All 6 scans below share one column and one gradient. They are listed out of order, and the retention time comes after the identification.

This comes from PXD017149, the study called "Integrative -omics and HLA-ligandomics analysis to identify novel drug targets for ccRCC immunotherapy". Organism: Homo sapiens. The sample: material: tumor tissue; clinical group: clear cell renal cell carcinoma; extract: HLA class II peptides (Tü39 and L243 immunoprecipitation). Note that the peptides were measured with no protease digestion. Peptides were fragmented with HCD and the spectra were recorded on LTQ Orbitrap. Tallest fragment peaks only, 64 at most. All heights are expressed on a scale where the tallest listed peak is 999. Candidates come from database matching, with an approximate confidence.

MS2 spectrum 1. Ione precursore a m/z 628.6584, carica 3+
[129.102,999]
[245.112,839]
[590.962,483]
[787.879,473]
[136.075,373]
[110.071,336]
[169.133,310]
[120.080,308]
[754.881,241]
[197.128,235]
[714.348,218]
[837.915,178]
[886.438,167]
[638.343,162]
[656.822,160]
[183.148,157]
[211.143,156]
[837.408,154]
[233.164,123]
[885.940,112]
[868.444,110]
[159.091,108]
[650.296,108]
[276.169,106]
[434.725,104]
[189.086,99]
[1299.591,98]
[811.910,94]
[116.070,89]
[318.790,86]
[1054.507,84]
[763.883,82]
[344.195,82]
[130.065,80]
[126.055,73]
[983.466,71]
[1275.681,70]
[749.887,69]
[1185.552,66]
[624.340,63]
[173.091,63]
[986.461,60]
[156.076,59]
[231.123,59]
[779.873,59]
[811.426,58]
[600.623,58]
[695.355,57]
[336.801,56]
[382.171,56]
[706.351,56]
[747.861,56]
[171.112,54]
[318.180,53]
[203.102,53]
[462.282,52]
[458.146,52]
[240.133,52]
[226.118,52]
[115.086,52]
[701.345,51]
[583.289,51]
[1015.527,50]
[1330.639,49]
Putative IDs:
* IPVFKNMADAMRKHPE | 0.99
What each peak is:
[129.102,999] "?"
[245.112,839] "y2"
[590.962,483] "y15³⁺"
[787.879,473] "y13²⁺"
[136.075,373] "?"
[110.071,336] "imm. H"
[169.133,310] "?"
[120.080,308] "imm. F"
[754.881,241] "?"
[197.128,235] "?"
[714.348,218] "y12²⁺"
[837.915,178] "y14²⁺ M+1"
[886.438,167] "y15²⁺ M+1"
[638.343,162] "?"
[656.822,160] "?"
[183.148,157] "a2"
[211.143,156] "b2"
[837.408,154] "y14²⁺"
[233.164,123] "?"
[885.940,112] "y15²⁺"
[868.444,110] "y7"
[159.091,108] "?"
[650.296,108] "y11²⁺"
[276.169,106] "?"
[434.725,104] "y7²⁺"
[189.086,99] "?"
[1299.591,98] "y11"
[811.910,94] "b14-NH3²⁺"
[116.070,89] "?"
[318.790,86] "?"
[1054.507,84] "y9"
[763.883,82] "?"
[344.195,82] "internal PVF"
[130.065,80] "?"
[126.055,73] "?"
[983.466,71] "y8"
[1275.681,70] "?"
[749.887,69] "?"
[1185.552,66] "y10"
[624.340,63] "?"
[173.091,63] "?"
[986.461,60] "?"
[156.076,59] "?"
[231.123,59] "?"
[779.873,59] "?"
[811.426,58] "b14-H2O²⁺"
[600.623,58] "?"
[695.355,57] "?"
[336.801,56] "?"
[382.171,56] "y3"
[706.351,56] "?"
[747.861,56] "?"
[171.112,54] "?"
[318.180,53] "?"
[203.102,53] "?"
[462.282,52] "?"
[458.146,52] "?"
[240.133,52] "?"
[226.118,52] "?"
[115.086,52] "?"
[701.345,51] "?"
[583.289,51] "?"
[1015.527,50] "?"
[1330.639,49] "?"
tR = 43.4 min

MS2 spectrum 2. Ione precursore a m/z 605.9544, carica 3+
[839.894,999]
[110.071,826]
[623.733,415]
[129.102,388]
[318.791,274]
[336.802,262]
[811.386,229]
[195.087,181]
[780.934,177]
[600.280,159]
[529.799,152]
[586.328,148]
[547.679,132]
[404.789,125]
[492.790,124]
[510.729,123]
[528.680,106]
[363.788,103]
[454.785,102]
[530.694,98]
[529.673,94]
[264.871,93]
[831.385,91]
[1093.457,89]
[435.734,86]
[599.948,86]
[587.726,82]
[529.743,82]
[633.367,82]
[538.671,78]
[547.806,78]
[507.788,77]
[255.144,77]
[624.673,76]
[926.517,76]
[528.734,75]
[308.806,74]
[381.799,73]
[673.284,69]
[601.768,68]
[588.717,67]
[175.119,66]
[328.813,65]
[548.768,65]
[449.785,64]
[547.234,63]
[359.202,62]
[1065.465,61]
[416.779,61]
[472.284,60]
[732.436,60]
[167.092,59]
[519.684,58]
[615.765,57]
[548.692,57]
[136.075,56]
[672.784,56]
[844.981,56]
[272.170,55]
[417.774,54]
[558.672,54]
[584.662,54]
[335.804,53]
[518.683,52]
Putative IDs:
* HGGQYRCYGAHNLSPR | 0.99
What each peak is:
[839.894,999] "y15²⁺"
[110.071,826] "imm. H"
[623.733,415] "?"
[129.102,388] "?"
[318.791,274] "?"
[336.802,262] "?"
[811.386,229] "y14²⁺"
[195.087,181] "b2"
[780.934,177] "?"
[600.280,159] "precursor-NH3³⁺"
[529.799,152] "?"
[586.328,148] "y5"
[547.679,132] "?"
[404.789,125] "?"
[492.790,124] "?"
[510.729,123] "?"
[528.680,106] "?"
[363.788,103] "?"
[454.785,102] "?"
[530.694,98] "?"
[529.673,94] "?"
[264.871,93] "?"
[831.385,91] "y15-NH3²⁺"
[1093.457,89] "b10"
[435.734,86] "?"
[599.948,86] "precursor-H2O³⁺"
[587.726,82] "?"
[529.743,82] "?"
[633.367,82] "?"
[538.671,78] "?"
[547.806,78] "?"
[507.788,77] "?"
[255.144,77] "y2-NH3"
[624.673,76] "?"
[926.517,76] "?"
[528.734,75] "?"
[308.806,74] "?"
[381.799,73] "?"
[673.284,69] "b12²⁺ M+1"
[601.768,68] "?"
[588.717,67] "?"
[175.119,66] "y1"
[328.813,65] "?"
[548.768,65] "?"
[449.785,64] "?"
[547.234,63] "b10²⁺"
[359.202,62] "y3"
[1065.465,61] "a10"
[416.779,61] "?"
[472.284,60] "y4"
[732.436,60] "?"
[167.092,59] "a2"
[519.684,58] "?"
[615.765,57] "b11²⁺"
[548.692,57] "?"
[136.075,56] "imm. Y"
[672.784,56] "b12²⁺"
[844.981,56] "?"
[272.170,55] "y2"
[417.774,54] "?"
[558.672,54] "?"
[584.662,54] "?"
[335.804,53] "?"
[518.683,52] "?"
tR = 21.6 min

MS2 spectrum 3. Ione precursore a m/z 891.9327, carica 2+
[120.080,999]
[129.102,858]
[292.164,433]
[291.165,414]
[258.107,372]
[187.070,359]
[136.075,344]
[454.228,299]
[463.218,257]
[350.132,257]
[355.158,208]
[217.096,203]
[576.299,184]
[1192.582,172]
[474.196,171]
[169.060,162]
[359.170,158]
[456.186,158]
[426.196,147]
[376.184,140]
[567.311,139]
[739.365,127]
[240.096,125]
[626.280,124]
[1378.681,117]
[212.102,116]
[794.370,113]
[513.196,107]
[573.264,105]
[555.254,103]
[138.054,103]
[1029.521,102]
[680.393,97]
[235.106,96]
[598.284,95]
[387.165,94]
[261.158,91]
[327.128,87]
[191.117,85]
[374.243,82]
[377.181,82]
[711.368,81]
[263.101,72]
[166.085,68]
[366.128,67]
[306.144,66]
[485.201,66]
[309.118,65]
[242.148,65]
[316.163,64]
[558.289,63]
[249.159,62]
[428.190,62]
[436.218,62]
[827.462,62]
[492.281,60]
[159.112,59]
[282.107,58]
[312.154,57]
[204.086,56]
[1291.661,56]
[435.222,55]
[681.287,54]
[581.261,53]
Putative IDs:
* EGAFSVYSDFLLYKSG | 0.99
What each peak is:
[120.080,999] "imm. F"
[129.102,858] "?"
[292.164,433] "internal YK"
[291.165,414] "y3"
[258.107,372] "b3"
[187.070,359] "b2"
[136.075,344] "imm. Y"
[454.228,299] "y4"
[463.218,257] "internal SDFL"
[350.132,257] "internal SDF"
[355.158,208] "?"
[217.096,203] "internal FS-H2O"
[576.299,184] "?"
[1192.582,172] "y10"
[474.196,171] "b5-H2O"
[169.060,162] "b2-H2O"
[359.170,158] "?"
[456.186,158] "?"
[426.196,147] "?"
[376.184,140] "internal DFL"
[567.311,139] "y5"
[739.365,127] "?"
[240.096,125] "b3-H2O"
[626.280,124] "?"
[1378.681,117] "y12"
[212.102,116] "?"
[794.370,113] "?"
[513.196,107] "internal YSDF"
[573.264,105] "b6-H2O"
[555.254,103] "?"
[138.054,103] "?"
[1029.521,102] "y9"
[680.393,97] "y6"
[235.106,96] "internal FS"
[598.284,95] "?"
[387.165,94] "b4-H2O"
[261.158,91] "internal FL"
[327.128,87] "?"
[191.117,85] "?"
[374.243,82] "internal FLL"
[377.181,82] "?"
[711.368,81] "?"
[263.101,72] "internal DF"
[166.085,68] "?"
[366.128,67] "internal YSD"
[306.144,66] "internal AFS"
[485.201,66] "?"
[309.118,65] "?"
[242.148,65] "?"
[316.163,64] "?"
[558.289,63] "?"
[249.159,62] "?"
[428.190,62] "?"
[436.218,62] "y4-H2O"
[827.462,62] "y7"
[492.281,60] "internal LYKS"
[159.112,59] "?"
[282.107,58] "?"
[312.154,57] "?"
[204.086,56] "?"
[1291.661,56] "y11"
[435.222,55] "?"
[681.287,54] "?"
[581.261,53] "?"
tR = 80.3 min

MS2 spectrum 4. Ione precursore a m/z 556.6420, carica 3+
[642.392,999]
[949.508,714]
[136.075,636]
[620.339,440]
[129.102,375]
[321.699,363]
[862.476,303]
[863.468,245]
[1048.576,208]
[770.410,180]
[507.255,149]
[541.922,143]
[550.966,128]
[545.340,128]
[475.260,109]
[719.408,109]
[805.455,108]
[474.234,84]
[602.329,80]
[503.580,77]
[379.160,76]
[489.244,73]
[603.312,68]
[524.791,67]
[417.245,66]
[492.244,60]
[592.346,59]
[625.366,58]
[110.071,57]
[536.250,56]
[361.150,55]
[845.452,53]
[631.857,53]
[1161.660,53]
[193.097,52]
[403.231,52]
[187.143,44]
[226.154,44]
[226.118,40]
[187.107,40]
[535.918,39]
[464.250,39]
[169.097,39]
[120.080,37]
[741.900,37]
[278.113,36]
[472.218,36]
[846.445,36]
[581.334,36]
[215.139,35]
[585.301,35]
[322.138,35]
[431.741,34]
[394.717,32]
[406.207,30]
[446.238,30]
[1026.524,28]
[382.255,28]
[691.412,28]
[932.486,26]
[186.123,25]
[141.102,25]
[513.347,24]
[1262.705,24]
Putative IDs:
* KGGYTLVSGYPKRLE | 0.99
What each peak is:
[642.392,999] "y5"
[949.508,714] "y8"
[136.075,636] "imm. Y"
[620.339,440] "b6"
[129.102,375] "?"
[321.699,363] "y5²⁺"
[862.476,303] "y7"
[863.468,245] "b9"
[1048.576,208] "y9"
[770.410,180] "y14²⁺"
[507.255,149] "b5"
[541.922,143] "?"
[550.966,128] "precursor-NH3³⁺"
[545.340,128] "y4"
[475.260,109] "y8²⁺"
[719.408,109] "b7"
[805.455,108] "y6"
[474.234,84] "?"
[602.329,80] "b6-H2O"
[503.580,77] "?"
[379.160,76] "internal GGYT"
[489.244,73] "b5-H2O"
[603.312,68] "b6-NH3"
[524.791,67] "y9²⁺"
[417.245,66] "y3"
[492.244,60] "?"
[592.346,59] "a6"
[625.366,58] "y5-NH3"
[110.071,57] "?"
[536.250,56] "?"
[361.150,55] "?"
[845.452,53] "b9-H2O"
[631.857,53] "y11²⁺"
[1161.660,53] "y10"
[193.097,52] "?"
[403.231,52] "y6²⁺"
[187.143,44] "internal TL-CO"
[226.154,44] "internal PK"
[226.118,40] "b3-NH3"
[187.107,40] "internal VS"
[535.918,39] "?"
[464.250,39] "?"
[169.097,39] "b2-NH3"
[120.080,37] "?"
[741.900,37] "y13²⁺"
[278.113,36] "internal GGY"
[472.218,36] "?"
[846.445,36] "?"
[581.334,36] "y10²⁺"
[215.139,35] "internal TL"
[585.301,35] "?"
[322.138,35] "internal GYT"
[431.741,34] "y7²⁺"
[394.717,32] "b8-H2O²⁺"
[406.207,30] "b4"
[446.238,30] "internal GYPK"
[1026.524,28] "b10"
[382.255,28] "internal PKR"
[691.412,28] "a7"
[932.486,26] "y8-NH3"
[186.123,25] "b2"
[141.102,25] "?"
[513.347,24] "?"
[1262.705,24] "y11"
tR = 38.9 min

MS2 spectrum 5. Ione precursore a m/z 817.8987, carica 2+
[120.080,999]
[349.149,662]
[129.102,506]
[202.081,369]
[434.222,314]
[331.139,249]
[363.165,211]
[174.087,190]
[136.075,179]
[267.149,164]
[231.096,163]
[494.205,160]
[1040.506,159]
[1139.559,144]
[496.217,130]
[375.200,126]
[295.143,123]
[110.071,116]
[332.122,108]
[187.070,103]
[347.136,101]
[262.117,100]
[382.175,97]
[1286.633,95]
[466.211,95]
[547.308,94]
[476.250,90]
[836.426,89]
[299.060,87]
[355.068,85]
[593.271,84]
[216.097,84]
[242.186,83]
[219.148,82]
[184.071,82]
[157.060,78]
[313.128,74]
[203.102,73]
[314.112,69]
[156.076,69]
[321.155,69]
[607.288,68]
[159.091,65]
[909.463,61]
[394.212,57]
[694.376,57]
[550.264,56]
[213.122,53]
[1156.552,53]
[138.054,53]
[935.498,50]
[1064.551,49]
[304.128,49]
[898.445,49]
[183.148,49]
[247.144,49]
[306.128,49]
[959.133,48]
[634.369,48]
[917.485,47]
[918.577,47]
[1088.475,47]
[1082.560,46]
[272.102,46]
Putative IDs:
* NSFFVMTNFLKTEG | 0.99
What each peak is:
[120.080,999] "imm. F"
[349.149,662] "b3"
[129.102,506] "?"
[202.081,369] "b2"
[434.222,314] "y4"
[331.139,249] "b3-H2O"
[363.165,211] "internal TNF"
[174.087,190] "a2"
[136.075,179] "?"
[267.149,164] "internal FF-CO"
[231.096,163] "internal TE"
[494.205,160] "internal MTNF"
[1040.506,159] "y9"
[1139.559,144] "y10"
[496.217,130] "b4"
[375.200,126] "internal NFL"
[295.143,123] "internal FF"
[110.071,116] "?"
[332.122,108] "b3-NH3"
[187.070,103] "y2-H2O"
[347.136,101] "internal MTN"
[262.117,100] "internal NF"
[382.175,97] "internal SFF"
[1286.633,95] "y11"
[466.211,95] "?"
[547.308,94] "y5"
[476.250,90] "internal TNFL"
[836.426,89] "?"
[299.060,87] "?"
[355.068,85] "?"
[593.271,84] "?"
[216.097,84] "internal TN"
[242.186,83] "internal LK"
[219.148,82] "internal FV-CO"
[184.071,82] "b2-H2O"
[157.060,78] "?"
[313.128,74] "?"
[203.102,73] "internal TE-CO"
[314.112,69] "?"
[156.076,69] "?"
[321.155,69] "a3"
[607.288,68] "?"
[159.091,65] "?"
[909.463,61] "y8"
[394.212,57] "internal FFV"
[694.376,57] "y6"
[550.264,56] "?"
[213.122,53] "?"
[1156.552,53] "?"
[138.054,53] "?"
[935.498,50] "?"
[1064.551,49] "?"
[304.128,49] "?"
[898.445,49] "?"
[183.148,49] "?"
[247.144,49] "internal FV"
[306.128,49] "y3"
[959.133,48] "?"
[634.369,48] "?"
[917.485,47] "?"
[918.577,47] "?"
[1088.475,47] "b9"
[1082.560,46] "?"
[272.102,46] "?"
tR = 78.8 min

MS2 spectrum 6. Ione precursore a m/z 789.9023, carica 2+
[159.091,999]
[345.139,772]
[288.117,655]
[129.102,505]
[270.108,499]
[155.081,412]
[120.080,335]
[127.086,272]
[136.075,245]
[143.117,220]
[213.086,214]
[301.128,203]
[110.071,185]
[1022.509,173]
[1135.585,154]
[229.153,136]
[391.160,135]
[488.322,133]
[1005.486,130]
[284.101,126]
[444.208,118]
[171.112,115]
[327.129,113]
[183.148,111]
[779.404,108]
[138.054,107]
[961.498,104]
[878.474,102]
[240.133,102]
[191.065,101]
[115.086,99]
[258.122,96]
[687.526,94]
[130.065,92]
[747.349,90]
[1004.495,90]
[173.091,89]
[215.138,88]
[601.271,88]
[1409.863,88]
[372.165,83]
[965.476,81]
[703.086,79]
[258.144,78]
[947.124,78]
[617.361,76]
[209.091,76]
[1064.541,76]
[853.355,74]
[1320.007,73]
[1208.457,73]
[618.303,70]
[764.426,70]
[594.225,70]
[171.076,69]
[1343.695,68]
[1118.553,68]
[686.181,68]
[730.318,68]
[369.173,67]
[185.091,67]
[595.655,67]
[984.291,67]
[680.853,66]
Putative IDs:
* VAWNFEKFLVGPDG | 0.99
What each peak is:
[159.091,999] "imm. W"
[345.139,772] "y4"
[288.117,655] "y3"
[129.102,505] "?"
[270.108,499] "y3-H2O"
[155.081,412] "internal GP"
[120.080,335] "imm. F"
[127.086,272] "internal GP-CO"
[136.075,245] "?"
[143.117,220] "a2"
[213.086,214] "internal PD"
[301.128,203] "internal WN"
[110.071,185] "?"
[1022.509,173] "b8"
[1135.585,154] "b9"
[229.153,136] "?"
[391.160,135] "internal NFE"
[488.322,133] "internal KFLV"
[1005.486,130] "b8-NH3"
[284.101,126] "?"
[444.208,118] "y5"
[171.112,115] "b2"
[327.129,113] "y4-H2O"
[183.148,111] "?"
[779.404,108] "?"
[138.054,107] "?"
[961.498,104] "y9"
[878.474,102] "?"
[240.133,102] "internal EK-H2O"
[191.065,101] "y2"
[115.086,99] "?"
[258.122,96] "internal AW"
[687.526,94] "?"
[130.065,92] "?"
[747.349,90] "b6"
[1004.495,90] "b8-H2O"
[173.091,89] "?"
[215.138,88] "?"
[601.271,88] "b5-NH3"
[1409.863,88] "?"
[372.165,83] "internal AWN"
[965.476,81] "?"
[703.086,79] "?"
[258.144,78] "internal EK"
[947.124,78] "?"
[617.361,76] "?"
[209.091,76] "?"
[1064.541,76] "?"
[853.355,74] "?"
[1320.007,73] "?"
[1208.457,73] "?"
[618.303,70] "b5"
[764.426,70] "?"
[594.225,70] "?"
[171.076,69] "?"
[1343.695,68] "?"
[1118.553,68] "b9-NH3"
[686.181,68] "?"
[730.318,68] "b6-NH3"
[369.173,67] "internal VGPD"
[185.091,67] "internal PD-CO"
[595.655,67] "?"
[984.291,67] "?"
[680.853,66] "?"
tR = 81.5 min